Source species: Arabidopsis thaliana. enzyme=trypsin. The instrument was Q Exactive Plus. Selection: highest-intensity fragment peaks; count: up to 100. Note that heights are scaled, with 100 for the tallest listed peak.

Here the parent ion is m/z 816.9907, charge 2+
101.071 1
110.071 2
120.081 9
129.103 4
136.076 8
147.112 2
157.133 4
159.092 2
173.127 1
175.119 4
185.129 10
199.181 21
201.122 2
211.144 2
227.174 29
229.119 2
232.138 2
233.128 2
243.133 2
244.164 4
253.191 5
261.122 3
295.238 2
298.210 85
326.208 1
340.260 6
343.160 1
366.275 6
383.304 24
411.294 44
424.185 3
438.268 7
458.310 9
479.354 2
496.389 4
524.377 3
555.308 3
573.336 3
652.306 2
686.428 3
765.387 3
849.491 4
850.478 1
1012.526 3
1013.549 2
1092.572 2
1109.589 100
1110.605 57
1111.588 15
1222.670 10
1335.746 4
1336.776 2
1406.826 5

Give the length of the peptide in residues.
Peptide length = 14 residues.

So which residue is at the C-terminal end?
Arginine, written R.

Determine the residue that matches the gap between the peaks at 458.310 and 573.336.
Observed difference: 115.026. Matching residue: aspartate (D). Residue mass: 115.027.

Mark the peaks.
175.119  y1 +R
232.138  y2 +G
458.310  y4 +LI
573.336  y5 +D
686.428  y6 +I
849.491  y7 +Y
1012.526  y8 +Y
1109.589  y9 +P
555.308  y9^2
1222.670  y10 +I
1335.746  y11 +L
1406.826  y12 +A
227.174  b2 +LI
298.210  b3 +A
411.294  b4 +L
524.377  b5 +I
1092.572  y9-NH3
199.181  a2
157.133  internal IA-CO
185.129  internal IA
201.122  internal ID-CO
211.144  internal IP
229.119  internal ID
233.128  internal PY-CO
261.122  internal PY
424.185  internal PYY
136.076  immonium Y

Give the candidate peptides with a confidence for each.
LIALIPYYIDLIGR (confident)

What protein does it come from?
(thale cress) hypothetical protein (AT9943_LOCUS16536, A0A7G2F559), residues 383 to 396 (shared; other genes: 4).

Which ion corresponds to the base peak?
m/z: 1109.589 | Ion: y9 | Description: the last 9 residues (PYYIDLIGR), charge 1+

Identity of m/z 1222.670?
The identity of the m/z 1222.670 peak is y10: the last 10 residues (IPYYIDLIGR), charge 1+.